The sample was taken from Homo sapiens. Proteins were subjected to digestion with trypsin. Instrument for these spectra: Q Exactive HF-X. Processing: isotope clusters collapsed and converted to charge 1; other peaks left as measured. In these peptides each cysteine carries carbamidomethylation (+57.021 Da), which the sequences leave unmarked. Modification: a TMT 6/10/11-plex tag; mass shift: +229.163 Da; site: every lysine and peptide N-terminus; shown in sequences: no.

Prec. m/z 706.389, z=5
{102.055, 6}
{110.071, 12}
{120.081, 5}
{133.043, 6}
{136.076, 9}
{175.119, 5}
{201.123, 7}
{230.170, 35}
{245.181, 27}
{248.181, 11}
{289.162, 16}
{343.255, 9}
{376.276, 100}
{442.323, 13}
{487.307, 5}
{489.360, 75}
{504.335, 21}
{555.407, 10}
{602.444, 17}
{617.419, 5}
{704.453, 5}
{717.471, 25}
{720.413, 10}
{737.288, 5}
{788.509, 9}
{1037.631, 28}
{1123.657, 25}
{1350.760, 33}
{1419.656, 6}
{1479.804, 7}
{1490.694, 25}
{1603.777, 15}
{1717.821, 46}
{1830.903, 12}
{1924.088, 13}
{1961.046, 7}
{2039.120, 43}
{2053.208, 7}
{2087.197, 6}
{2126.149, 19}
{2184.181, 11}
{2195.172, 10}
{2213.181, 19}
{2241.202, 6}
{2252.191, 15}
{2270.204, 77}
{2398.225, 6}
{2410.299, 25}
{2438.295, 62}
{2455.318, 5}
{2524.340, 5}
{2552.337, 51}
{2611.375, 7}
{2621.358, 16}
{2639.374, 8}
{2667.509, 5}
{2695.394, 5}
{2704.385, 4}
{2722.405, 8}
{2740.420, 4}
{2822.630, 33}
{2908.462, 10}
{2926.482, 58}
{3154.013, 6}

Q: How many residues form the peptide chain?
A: The peptide has 27 residues.

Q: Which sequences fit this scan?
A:
1) LVIPNRDPTDESKDSSGPANSTADLLK (0.99)

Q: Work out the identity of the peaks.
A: 102.06 = imm(E) | 230.17 = cleaved tag | 245.18 = y2(2+) | 343.26 = b1 | 376.28 = y1 | 442.32 = b2 | 489.36 = y2 | 555.41 = b3 | 602.44 = y3 | 717.47 = y4 | 788.51 = y5 | 1037.63 = b7 | 1350.76 = b10 | 1479.80 = b11 | 1924.09 = b13 | 2039.12 = b14 | 2126.15 = b15 | 2195.17 = b16-H2O | 2213.18 = b16 | 2252.19 = b17-H2O | 2270.20 = b17 | 2410.30 = a19 | 2438.30 = b19 | 2524.34 = a20 | 2552.34 = b20 | 2611.38 = a21 | 2621.36 = b21-H2O | 2639.37 = b21 | 2722.41 = b22-H2O | 2740.42 = b22 | 2908.46 = b24-H2O | 2926.48 = b24